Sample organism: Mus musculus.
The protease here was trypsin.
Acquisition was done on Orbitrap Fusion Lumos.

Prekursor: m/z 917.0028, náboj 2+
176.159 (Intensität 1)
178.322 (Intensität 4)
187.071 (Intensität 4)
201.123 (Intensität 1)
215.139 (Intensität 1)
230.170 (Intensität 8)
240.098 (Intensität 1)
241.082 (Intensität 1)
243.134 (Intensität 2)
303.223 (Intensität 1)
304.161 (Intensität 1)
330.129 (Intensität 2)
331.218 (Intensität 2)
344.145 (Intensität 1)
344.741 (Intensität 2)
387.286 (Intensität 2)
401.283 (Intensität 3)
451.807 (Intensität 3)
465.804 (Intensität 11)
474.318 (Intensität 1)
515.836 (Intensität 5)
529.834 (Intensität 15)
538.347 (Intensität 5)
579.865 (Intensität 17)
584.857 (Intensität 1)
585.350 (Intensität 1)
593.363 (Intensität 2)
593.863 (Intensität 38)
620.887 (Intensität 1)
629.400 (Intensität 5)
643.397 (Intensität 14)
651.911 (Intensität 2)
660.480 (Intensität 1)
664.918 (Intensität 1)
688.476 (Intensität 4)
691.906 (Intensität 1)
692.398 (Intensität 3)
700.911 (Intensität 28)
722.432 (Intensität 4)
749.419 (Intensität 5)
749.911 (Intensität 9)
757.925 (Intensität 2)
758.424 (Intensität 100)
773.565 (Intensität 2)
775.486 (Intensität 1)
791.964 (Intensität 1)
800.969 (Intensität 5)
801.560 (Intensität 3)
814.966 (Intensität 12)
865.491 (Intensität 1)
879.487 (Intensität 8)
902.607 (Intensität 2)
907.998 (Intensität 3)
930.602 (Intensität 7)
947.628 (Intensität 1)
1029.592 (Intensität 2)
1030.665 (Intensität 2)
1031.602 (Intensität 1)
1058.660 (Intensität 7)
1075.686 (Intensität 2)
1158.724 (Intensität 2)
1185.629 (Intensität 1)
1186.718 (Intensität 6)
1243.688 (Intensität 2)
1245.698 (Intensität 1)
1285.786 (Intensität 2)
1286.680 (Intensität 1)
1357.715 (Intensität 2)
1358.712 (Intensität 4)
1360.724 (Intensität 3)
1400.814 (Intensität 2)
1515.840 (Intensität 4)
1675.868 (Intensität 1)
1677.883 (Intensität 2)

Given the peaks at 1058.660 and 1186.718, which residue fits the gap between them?
For a gap of 128.058, the match is glutamine (Q), with residue mass 128.059.

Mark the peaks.
758.424 [b9++], 593.863 [b6++], 700.911 [b8++], 643.397 [b7++], 814.966 [b10++], 749.911 [b9-NH3++], 230.170 [tag ion], 879.487 [b11++], 930.602 [b4], 1058.660 [b5], 1186.718 [b6], 749.419 [b9-H2O++], 187.071 [y2-H2O], 1515.840 [b9], 688.476 [b2], 907.998 [p-H2O++], 692.398 [b8-NH3++], 801.560 [b3], 330.129 [VDD internal], 1400.814 [b8], 331.218 [b1], 243.134 [LE internal], 1030.665 [a5], 1158.724 [a6], 1285.786 [b7], 902.607 [a4], 773.565 [a3], 585.350 [b6-NH3++], 344.145 [DDL internal], 691.906 [b8-H2O++], 584.857 [b6-H2O++], 215.139 [LE-CO internal], 303.223 [a1], 660.480 [a2]

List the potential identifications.
[TMT6plex]-TK[TMT6plex]LEQQVDDLEG (0.99)

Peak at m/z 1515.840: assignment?
m/z 1515.840 is labelled b9, which refers to the first 9 residues (TKLEQQVDD), charge 1+.

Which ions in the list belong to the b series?
b1, b2, b3, b4, b5, b6, b7, b8, b9, b10 and b11.

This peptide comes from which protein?
Myosin-4 (Myh4, Q5SX39), residues 1029 to 1040 (other genes whose proteins hold it: 1).